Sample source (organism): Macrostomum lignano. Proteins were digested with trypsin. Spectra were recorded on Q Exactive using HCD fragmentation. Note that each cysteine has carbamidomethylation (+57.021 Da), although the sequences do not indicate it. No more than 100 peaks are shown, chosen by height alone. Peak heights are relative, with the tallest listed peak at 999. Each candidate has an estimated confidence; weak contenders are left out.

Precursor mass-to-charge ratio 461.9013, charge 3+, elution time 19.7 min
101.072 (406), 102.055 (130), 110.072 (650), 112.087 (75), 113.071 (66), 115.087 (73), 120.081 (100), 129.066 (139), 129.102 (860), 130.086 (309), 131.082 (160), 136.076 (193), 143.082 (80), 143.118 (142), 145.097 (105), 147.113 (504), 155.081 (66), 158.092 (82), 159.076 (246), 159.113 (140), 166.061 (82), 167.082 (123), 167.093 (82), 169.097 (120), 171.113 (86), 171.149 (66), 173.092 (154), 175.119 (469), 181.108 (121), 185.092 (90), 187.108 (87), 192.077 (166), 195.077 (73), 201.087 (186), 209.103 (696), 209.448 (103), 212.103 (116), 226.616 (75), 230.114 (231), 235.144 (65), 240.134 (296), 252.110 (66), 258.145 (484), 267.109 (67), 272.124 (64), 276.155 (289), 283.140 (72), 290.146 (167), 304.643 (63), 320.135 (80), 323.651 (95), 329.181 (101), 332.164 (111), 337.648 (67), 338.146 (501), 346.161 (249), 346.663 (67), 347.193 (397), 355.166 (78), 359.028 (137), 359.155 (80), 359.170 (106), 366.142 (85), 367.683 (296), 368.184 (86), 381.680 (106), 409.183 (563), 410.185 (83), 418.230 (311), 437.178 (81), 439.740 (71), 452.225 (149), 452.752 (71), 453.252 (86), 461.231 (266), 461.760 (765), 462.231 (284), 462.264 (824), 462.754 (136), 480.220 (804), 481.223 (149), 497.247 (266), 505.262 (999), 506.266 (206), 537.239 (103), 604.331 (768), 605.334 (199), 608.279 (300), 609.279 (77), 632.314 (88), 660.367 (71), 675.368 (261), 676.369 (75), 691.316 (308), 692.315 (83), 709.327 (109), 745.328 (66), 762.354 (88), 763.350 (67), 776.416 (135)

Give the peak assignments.
y1 at 147.113; y2 at 276.155; y3 at 347.193; y4 at 418.230; y5 at 505.262; y6 at 604.331; y7 at 675.368; y8 at 776.416; b2 at 209.103; b3 at 338.146; b4 at 409.183; b5 at 480.220; b6 at 608.279; b6++ at 304.643; b7 at 709.327; b7++ at 355.166; y1-H2O at 129.102; y1-NH3 at 130.086; y2-H2O at 258.145; y3-H2O at 329.181; b3-H2O at 320.135; b7-H2O at 691.316; b7-H2O++ at 346.161; b8-H2O at 762.354; b8-H2O++ at 381.680; a2 at 181.108; a5 at 452.225; int. AA-CO at 115.087; int. SA-CO at 131.082; int. AA at 143.082; int. AV-CO at 143.118; int. TA-CO at 145.097; int. TA-H2O at 155.081; int. SA at 159.076; int. VS-CO at 159.113; int. VS-H2O at 169.097; int. AV at 171.113; int. TA at 173.092; int. VS at 187.108; int. EA at 201.087; int. QT-H2O at 212.103; int. QT at 230.114; int. HE at 267.109; int. EAA at 272.124; int. SAAE at 359.155; Imm-Q at 101.072; Imm-E at 102.055; Imm-H at 110.072; b7-H2O++ 13C at 346.663; b4 13C at 410.185; b5 13C at 481.223; y5 13C at 506.266; y6 13C at 605.334; b6 13C at 609.279; y7 13C at 676.369; b7-H2O 13C at 692.315

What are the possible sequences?
AHEAAQTAVSAAEK [99%]

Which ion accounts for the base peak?
That peak, m/z 505.262, is y5: the last 5 residues (SAAEK), charge 1+.

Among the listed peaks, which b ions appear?
b2, b3, b4, b5, b6 and b7.

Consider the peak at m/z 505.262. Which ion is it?
Identity of m/z 505.262: y5 - the last 5 residues (SAAEK), charge 1+.

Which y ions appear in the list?
y1, y2, y3, y4, y5, y6, y7 and y8.